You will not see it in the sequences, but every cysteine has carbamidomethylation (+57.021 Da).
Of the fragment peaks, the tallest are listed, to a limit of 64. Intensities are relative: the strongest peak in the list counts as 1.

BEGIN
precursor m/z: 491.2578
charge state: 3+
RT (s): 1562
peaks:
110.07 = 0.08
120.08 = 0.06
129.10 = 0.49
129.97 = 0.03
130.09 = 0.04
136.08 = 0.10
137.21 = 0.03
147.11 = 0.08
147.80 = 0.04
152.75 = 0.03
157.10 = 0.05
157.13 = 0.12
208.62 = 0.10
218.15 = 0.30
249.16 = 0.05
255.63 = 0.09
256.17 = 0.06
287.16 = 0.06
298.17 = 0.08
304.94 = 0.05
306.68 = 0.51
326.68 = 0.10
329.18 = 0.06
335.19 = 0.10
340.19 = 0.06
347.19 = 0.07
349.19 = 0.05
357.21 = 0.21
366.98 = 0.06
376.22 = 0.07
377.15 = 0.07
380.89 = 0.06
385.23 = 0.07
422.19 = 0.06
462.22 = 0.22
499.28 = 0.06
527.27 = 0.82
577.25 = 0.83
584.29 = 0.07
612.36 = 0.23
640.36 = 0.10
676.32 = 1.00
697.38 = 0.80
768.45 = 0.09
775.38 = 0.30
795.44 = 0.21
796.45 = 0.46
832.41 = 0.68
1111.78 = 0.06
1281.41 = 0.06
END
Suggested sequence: GGGRAQIGVVDDEAK
Est. probability: 99%
Modified residues: none; Chemical formula: C60H102N20O23; Theoretical neutral mass: 1470.7427 Da; Mass error: +6.0 ppm; Intensity explained: 73%; Bond coverage: 9 of 14; Organism: Homo sapiens; Neutral mass: 1470.752 Da
Matched peaks: 676.32: y6, 577.25: y5, 527.27: b6, 697.38: b8, 832.41: y8, 129.10: y1-H2O, 796.45: b9, 775.38: y7, 218.15: y2, 612.36: a7, 462.22: y4, 640.36: b7, 255.63: b6-NH3++, 768.45: a9, 147.11: y1, 347.19: y3, 256.17: int GVV, 499.28: a6, 329.18: y3-H2O, 340.19: b8-H2O++, 349.19: b8++, 157.10: int GV, 130.09: y1-NH3

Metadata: Organism: Homo sapiens. The enzyme used for digestion was trypsin. The fragmentation method was HCD.